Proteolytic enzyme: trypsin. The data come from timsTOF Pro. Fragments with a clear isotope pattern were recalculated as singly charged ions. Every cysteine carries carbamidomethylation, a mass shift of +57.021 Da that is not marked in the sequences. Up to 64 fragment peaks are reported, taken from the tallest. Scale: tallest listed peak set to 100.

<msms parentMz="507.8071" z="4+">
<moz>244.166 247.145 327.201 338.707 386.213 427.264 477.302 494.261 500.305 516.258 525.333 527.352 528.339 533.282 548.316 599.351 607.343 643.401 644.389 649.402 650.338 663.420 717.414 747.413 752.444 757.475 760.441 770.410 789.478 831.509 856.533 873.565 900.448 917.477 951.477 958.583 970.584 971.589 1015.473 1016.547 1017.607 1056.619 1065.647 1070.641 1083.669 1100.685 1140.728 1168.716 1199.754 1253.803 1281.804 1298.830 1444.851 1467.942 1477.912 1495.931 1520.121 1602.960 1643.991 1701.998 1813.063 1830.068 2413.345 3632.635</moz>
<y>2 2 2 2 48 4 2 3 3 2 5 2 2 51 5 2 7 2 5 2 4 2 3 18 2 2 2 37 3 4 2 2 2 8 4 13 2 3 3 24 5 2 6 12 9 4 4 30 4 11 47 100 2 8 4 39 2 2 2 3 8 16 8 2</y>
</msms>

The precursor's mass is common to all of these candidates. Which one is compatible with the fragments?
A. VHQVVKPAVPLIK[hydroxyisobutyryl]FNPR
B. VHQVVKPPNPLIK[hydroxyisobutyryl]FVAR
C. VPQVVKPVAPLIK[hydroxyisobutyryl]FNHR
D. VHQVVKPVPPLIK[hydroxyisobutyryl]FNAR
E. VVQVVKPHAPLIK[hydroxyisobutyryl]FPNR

E, namely VVQVVKPHAPLIK[hydroxyisobutyryl]FPNR.

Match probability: 90%
Fragment ions: b3 (327.201), y3 (386.213), y4-NH3 (516.258), b5 (525.333), y4 (533.282), y5 (747.413), y12 2+ (752.444), b9 (958.583), y8 (1070.641), a11 (1140.728), b11 (1168.716), a12 (1253.803), b12 (1281.804), a13 (1467.942), b13-H2O (1477.912), b13 (1495.931), y13 (1602.960), y14 (1701.998), y15-NH3 (1813.063), y15 (1830.068)